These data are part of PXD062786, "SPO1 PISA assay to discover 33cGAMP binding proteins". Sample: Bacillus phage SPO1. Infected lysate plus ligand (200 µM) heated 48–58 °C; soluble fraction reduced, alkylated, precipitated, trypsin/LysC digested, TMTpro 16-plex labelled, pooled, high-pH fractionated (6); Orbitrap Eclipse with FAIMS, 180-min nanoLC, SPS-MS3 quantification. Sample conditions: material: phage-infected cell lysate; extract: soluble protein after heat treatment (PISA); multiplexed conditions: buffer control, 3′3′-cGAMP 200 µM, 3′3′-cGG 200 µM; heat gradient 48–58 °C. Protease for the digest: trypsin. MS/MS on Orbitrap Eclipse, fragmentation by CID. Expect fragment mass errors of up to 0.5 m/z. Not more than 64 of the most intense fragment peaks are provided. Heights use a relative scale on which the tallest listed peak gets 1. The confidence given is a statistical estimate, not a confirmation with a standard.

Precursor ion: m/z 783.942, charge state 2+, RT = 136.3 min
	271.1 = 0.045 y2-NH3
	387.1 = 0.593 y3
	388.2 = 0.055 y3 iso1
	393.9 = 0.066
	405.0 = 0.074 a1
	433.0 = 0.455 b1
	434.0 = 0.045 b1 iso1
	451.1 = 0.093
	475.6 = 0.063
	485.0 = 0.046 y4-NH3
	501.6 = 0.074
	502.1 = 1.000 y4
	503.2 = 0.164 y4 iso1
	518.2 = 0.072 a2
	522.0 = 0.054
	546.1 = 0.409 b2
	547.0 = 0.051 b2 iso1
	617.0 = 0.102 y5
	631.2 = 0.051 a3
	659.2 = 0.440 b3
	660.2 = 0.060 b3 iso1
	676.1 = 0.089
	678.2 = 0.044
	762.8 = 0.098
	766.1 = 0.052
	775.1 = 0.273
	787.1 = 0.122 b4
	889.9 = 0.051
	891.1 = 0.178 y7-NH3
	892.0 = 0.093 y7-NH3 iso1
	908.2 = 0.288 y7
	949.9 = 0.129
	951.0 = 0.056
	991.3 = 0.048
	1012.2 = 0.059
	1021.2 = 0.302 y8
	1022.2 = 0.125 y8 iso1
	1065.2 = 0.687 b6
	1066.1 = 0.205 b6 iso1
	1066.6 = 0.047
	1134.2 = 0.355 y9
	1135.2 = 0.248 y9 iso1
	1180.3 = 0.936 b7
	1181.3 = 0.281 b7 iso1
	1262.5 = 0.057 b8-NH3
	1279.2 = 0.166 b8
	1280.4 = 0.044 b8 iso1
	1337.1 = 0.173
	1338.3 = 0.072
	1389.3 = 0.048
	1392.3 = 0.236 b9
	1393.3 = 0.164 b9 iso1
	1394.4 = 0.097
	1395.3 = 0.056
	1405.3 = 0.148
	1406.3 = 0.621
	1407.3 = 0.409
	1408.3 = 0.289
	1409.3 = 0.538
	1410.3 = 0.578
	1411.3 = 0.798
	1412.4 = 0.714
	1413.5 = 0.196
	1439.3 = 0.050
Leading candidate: [+304.2071]-QLLQYDDVLR
ID confidence: 99%
Other possibilities: -
Modifications: a TMTpro tag on the N-terminus | Formula: C64[13C]7H116N16[15N]2O21 | Monoisotopic mass: 1565.8738 Da | Cleavages seen: 9 of 9 | Precursor neutral mass: 1565.869 Da